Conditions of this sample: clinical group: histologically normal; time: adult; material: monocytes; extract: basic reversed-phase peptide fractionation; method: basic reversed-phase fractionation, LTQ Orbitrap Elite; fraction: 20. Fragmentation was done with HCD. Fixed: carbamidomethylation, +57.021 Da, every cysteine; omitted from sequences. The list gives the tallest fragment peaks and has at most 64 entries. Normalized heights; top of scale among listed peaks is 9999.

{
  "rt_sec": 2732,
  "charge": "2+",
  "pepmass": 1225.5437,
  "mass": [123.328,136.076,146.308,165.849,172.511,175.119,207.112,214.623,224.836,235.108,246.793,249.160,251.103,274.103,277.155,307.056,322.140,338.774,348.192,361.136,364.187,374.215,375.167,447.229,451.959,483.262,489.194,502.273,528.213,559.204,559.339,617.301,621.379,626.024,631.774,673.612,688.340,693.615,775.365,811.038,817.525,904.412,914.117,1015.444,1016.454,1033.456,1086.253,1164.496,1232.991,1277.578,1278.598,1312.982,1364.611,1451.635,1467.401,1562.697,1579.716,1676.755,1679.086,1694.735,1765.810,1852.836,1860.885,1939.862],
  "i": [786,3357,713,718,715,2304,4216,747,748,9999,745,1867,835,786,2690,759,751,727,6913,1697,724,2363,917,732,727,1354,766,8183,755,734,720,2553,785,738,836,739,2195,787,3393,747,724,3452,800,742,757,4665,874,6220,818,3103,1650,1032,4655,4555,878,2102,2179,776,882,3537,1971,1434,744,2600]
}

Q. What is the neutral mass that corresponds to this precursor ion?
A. A neutral mass of 2449.073 Da follows from (m/z − 1.00728) × 2.

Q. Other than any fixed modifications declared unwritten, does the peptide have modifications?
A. No reportable modification.

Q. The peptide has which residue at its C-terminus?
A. R = arginine.

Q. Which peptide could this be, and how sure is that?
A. AYLYSSADQSSLMEESADQAQR
ID confidence: 0.99
Runners-up: none found

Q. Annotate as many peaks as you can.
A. b_2 235.108, y_4 502.273, b_3 348.192, y_10 1164.496, y_9 1033.456, y_12 1364.611, y_13 1451.635, a_2 207.112, y_15 1694.735, y_8 904.412, y_7 775.365, Y immonium 136.076, y_11 1277.578, internal YL 277.155, y_5 617.301, y_3 374.215, y_1 175.119, y_6 688.340, y_14 1579.716, internal YL-28 249.160, internal SSAD 361.136, internal YS 251.103, internal SAD 274.103, y_9-18 isotope 1016.454, y_9-18 1015.444, internal LYS 364.187

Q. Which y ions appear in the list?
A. y1, y3, y4, y5, y6, y7, y8, y9, y10, y11, y12, y13, y14 and y15.

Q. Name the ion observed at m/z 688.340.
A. The annotation at m/z 688.340 is y_6, which stands for the last 6 residues (ADQAQR), charge 1+.